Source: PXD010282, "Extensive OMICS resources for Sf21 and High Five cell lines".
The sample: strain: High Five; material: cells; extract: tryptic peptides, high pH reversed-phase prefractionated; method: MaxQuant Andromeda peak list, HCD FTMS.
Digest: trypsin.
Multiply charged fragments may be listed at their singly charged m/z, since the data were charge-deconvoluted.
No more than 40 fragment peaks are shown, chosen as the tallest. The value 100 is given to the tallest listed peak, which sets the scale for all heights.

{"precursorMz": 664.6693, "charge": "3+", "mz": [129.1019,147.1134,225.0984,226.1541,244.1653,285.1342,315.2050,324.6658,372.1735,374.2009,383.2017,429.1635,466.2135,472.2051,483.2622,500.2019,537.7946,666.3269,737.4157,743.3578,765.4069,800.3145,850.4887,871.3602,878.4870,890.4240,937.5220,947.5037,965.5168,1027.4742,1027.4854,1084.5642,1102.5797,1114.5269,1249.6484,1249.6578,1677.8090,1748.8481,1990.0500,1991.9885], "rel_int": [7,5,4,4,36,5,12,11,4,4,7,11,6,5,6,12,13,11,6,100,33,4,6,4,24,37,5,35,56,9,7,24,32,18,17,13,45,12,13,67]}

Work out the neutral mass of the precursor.
1990.986 Da, found by subtracting 1.00728 from the m/z and multiplying the difference by 3.

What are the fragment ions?
129.10 -> y(1)-H2O+; 147.11 -> y(1)+; 225.10 -> b(4)-NH3++; 226.15 -> y(2)-H2O+; 244.17 -> y(2)+; 285.13 -> int HF; 315.21 -> y(3)+; 324.67 -> b(6)-H2O++; 374.20 -> b(7)-H2O++; 383.20 -> b(7)++; 429.16 -> int PESD; 466.21 -> b(4)+; 483.26 -> b(9)++; 500.20 -> int PESDA; 666.33 -> b(6)+; 743.36 -> y(7)+; 765.41 -> b(7)+; 850.49 -> a(8)+; 878.49 -> b(8)+; 890.42 -> y(8)+; 937.52 -> a(9)+; 947.50 -> b(9)-H2O+; 965.52 -> b(9)+; 1027.49 -> y(9)+; 1084.56 -> b(10)-H2O+; 1102.58 -> b(10)+; 1114.53 -> y(10)+; 1249.65 -> b(11)+; 1677.81 -> b(15)+; 1748.85 -> b(16)+; 1991.99 -> p+

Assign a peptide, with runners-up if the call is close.
#1 RGHDVTVISHFPESDAPK [firm, 99%]

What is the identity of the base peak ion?
At m/z 743.3578: y(7)+, corresponding to the last 7 residues (PESDAPK), charge 1+.

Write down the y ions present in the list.
y1, y2, y3, y7, y8, y9 and y10.